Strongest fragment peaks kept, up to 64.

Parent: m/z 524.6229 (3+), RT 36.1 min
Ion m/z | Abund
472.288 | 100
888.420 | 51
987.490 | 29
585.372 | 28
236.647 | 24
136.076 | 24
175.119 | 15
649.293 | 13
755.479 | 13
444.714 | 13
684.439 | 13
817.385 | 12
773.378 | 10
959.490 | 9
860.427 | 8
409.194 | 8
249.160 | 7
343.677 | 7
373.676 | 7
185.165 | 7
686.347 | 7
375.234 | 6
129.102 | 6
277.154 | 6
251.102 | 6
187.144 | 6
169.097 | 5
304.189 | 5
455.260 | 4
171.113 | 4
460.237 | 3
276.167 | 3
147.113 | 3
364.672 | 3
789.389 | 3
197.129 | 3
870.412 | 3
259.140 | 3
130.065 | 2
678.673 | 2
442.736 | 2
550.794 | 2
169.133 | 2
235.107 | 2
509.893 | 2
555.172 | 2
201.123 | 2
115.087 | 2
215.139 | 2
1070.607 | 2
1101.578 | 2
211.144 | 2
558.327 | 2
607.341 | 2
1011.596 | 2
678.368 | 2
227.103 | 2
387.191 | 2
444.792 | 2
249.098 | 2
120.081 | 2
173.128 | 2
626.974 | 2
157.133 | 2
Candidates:
1) EARYEPAAVLPVTR [99%]
Theoretical neutral mass: 1570.8467 Da; Precursor mass error: +0.1 ppm; Share of listed intensity explained: 78%; Source protein: Ssl0242 protein (ssl0242, P74470); Position in protein: 9-22; Species: Synechocystis sp.; Observed mass: 1570.847 Da
Explained peaks:
472.29 → y4
888.42 → b8
987.49 → b9
585.37 → y5
236.65 → y4^2
136.08 → immonium Y
175.12 → y1
649.29 → b5
755.48 → y7
444.71 → b8^2
684.44 → y6
817.39 → b7
959.49 → a9
860.43 → a8
409.19 → b7^2
373.68 → b6^2
375.23 → y3
169.10 → internal PA
455.26 → y4-17
171.11 → internal AV
276.17 → y2
364.67 → b6-18^2
789.39 → a7
197.13 → internal PV
870.41 → b8-18
259.14 → y2-17
550.79 → b10^2
169.13 → internal PV-28
201.12 → internal VT
211.14 → internal LP
227.10 → internal EP
173.13 → internal VT-28

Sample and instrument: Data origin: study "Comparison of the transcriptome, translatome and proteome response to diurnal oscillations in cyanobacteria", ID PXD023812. Source species: Synechocystis sp. PCC 6803 substr. GT-I. Experimental condition: strain: PCC 6803 substrain GT-I; material: cells; medium: BG-11; setting: turbidostat photobioreactor, artificial day-night light regime, 7% CO2. Digestion protease: trypsin. Data were collected with HCD fragmentation on Q Exactive HF.